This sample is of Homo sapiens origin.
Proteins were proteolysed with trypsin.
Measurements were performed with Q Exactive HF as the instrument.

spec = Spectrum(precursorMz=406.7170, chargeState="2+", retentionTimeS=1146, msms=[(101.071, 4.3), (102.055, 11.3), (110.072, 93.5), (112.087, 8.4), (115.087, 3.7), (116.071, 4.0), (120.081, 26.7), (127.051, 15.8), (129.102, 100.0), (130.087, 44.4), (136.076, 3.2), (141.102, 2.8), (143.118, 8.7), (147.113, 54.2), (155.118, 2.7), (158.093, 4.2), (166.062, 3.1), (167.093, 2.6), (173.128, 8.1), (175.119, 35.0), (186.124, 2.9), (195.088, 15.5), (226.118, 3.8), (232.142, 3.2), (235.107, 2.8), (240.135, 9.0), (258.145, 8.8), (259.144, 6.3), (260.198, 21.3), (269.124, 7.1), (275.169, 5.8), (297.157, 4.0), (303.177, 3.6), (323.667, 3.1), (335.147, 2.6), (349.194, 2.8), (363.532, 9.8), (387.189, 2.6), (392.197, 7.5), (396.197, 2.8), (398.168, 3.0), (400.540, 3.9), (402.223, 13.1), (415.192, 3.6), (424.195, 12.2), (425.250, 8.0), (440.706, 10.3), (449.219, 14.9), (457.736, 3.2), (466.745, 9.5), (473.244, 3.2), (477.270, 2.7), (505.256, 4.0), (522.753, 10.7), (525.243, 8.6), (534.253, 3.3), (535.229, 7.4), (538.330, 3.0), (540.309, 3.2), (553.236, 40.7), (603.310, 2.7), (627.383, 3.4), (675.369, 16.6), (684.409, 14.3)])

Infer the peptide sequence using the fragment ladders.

The neutral mass of the precursor (m/z 406.7170, 2+) is 811.419 Da.

y series, read from the C-terminus, starting from water plus a proton (19.018):
y1 147.113: +128.095 = K
y2 260.198: +113.085 = L/I
y ion 675.369: +415.171 = a stretch of undetermined residues
Remaining mass between the last y ion and MH+: 137.06 = H

b ions read from the N-terminal end; the starting point is a proton (1.007):
b2 195.088: +194.081 = a gap that may be G + H (this step gives no order)
b ion 424.195: +229.107 = a gap that may be Q + T (this step gives no order)
b ion 553.236: +129.041 = E
What is left from the last b ion to MH+ less water: 241.18 = a gap that may be K + L/I (this step gives no order)

The complement of y 675.369 lies 57.02 from b 195.088: G

Together the steps give HG(229.107 Da)ELK, with each open stretch written as its mass. Any L could be I.

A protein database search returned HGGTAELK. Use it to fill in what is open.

- GTA: calculated 229.106, observed 229.107
Peptide mass: 811.419 Da (calculated).

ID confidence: 99%
Peaks accounted for: immonium E at 102.06, immonium H at 110.07, y1-H2O at 129.10, y1-NH3 at 130.09, y1 at 147.11, a2 at 167.09, b2 at 195.09, y2 at 260.20, b4-H2O at 335.15, a5 at 396.20, b5 at 424.20, a6 at 525.24, b6-H2O at 535.23, b6 at 553.24, y7 at 675.37